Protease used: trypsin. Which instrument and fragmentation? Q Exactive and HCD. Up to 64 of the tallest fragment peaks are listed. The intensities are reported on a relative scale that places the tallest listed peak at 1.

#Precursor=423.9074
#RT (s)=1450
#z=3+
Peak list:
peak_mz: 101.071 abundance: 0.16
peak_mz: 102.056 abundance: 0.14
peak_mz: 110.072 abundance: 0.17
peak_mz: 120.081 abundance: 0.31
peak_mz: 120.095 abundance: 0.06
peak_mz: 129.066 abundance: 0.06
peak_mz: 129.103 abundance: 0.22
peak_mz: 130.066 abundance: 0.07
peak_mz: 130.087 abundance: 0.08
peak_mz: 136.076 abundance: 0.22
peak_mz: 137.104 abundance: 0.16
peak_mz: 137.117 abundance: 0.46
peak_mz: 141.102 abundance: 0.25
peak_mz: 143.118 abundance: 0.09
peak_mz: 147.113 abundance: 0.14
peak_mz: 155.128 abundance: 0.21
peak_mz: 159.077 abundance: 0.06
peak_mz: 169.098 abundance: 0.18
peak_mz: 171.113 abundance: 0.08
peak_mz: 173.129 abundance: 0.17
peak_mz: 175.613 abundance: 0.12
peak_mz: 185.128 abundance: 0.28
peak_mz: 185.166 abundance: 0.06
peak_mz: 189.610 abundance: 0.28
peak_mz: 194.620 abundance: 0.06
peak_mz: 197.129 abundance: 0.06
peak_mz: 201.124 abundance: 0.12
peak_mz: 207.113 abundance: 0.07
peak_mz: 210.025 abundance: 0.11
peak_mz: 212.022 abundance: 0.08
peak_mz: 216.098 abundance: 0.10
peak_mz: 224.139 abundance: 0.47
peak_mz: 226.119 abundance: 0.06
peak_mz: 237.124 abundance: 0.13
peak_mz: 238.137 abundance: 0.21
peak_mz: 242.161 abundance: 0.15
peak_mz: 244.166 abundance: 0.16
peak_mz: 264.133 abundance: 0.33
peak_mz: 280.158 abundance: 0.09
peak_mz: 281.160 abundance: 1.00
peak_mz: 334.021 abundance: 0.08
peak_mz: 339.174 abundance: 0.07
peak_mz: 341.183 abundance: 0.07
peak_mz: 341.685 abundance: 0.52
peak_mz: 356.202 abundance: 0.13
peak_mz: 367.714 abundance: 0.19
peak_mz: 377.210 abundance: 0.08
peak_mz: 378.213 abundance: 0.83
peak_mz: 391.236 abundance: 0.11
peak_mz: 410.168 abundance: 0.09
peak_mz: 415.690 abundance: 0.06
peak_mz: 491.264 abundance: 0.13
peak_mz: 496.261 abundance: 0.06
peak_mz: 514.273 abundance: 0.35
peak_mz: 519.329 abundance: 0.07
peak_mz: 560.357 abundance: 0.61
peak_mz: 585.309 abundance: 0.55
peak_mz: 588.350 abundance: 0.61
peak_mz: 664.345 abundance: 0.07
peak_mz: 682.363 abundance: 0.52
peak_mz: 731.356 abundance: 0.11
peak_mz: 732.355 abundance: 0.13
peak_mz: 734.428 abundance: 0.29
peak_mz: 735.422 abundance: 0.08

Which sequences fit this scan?
* NR[Label:13C(6)15N(4)]PPLPAGTNSK[Label:13C(6)15N(2)], 0.99

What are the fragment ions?
internal AG-28 (101.071) | internal AG (129.066) | y1-18 (137.117) | internal PA-28 (141.102) | y1 (155.128) | internal GT (159.077) | internal PA (169.098) | b3(2+) (189.610) | internal TN (216.098) | internal PAG (226.119) | b4(2+) (238.137) | y2 (242.161) | b2-17 (264.133) | b2 (281.160) | y3-17 (339.174) | y7(2+) (341.685) | y3 (356.202) | b3 (378.213) | y5-18 (496.261) | y5 (514.273) | a5 (560.357) | y6 (585.309) | b5 (588.350) | y7 (682.363)

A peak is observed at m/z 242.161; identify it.
The peak at m/z 242.161 comes from y2, that is, the last 2 residues (SK), charge 1+.